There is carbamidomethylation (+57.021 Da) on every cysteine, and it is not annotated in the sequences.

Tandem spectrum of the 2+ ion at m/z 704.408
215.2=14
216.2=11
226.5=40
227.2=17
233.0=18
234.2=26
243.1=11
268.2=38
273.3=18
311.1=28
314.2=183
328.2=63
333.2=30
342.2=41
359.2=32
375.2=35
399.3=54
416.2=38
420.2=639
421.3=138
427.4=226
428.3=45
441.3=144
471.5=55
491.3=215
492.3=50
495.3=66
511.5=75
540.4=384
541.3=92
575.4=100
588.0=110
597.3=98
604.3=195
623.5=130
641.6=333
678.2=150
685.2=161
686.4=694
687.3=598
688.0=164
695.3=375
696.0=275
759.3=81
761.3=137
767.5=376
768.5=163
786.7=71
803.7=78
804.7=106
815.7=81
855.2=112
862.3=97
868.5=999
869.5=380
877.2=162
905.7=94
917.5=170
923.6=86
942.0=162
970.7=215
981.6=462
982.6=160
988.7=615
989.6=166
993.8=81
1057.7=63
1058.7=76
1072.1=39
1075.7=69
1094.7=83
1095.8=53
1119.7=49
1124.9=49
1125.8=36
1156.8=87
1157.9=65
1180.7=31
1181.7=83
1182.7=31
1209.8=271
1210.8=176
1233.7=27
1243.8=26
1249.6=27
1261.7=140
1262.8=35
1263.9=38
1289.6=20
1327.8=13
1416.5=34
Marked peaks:
ion	m/z
y2	234.2
b3	314.2
y3	333.2
a4	399.3
y4	420.2
y4 isotope	421.3
b4	427.4
b4 isotope	428.3
y5	491.3
y5 isotope	492.3
b5	540.4
b5 isotope	541.3
y6	604.3
b6-H2O	623.5
b6	641.6
prec-H2O^2	695.3
y7	767.5
y7 isotope	768.5
b7-H2O	786.7
b7	804.7
y8	868.5
y8 isotope	869.5
b8	917.5
b9-H2O	970.7
y9	981.6
y9 isotope	982.6
b9	988.7
b9 isotope	989.6
b10-H2O	1057.7
b10	1075.7
y10	1094.7
y10 isotope	1095.8
b11-H2O	1156.8
b11-H2O isotope	1157.9
y11	1209.8
y11 isotope	1210.8
a12	1233.7
b12-H2O	1243.8
b12	1261.7
b12 isotope	1262.8
Best candidate: VVDLITYIASVSK
Confidence in the match: 0.99
Also possible: none in contention
Theoretical neutral mass: 1406.8021 Da; Bond coverage: 11 of 12; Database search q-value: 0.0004; Protein match: Glyceraldehyde-3-phosphate dehydrogenase (D5086_0000308220, A0A4U5MIB8); Residues: 326-338; Observed mass: 1406.801 Da; Order not fixed by the main ion series: none

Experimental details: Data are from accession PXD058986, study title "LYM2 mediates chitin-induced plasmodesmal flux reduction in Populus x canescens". The sample material stems from Populus tremula x Populus alba. Sample details: strain: INRA 717-1B4; material: leaf; extract: chitin bead affinity pull-down, SDS-PAGE gel slice in-gel tryptic digest. Proteolysis: trypsin. Which instrument? LTQ Orbitrap Velos. Expect fragment mass errors of up to 0.5 m/z.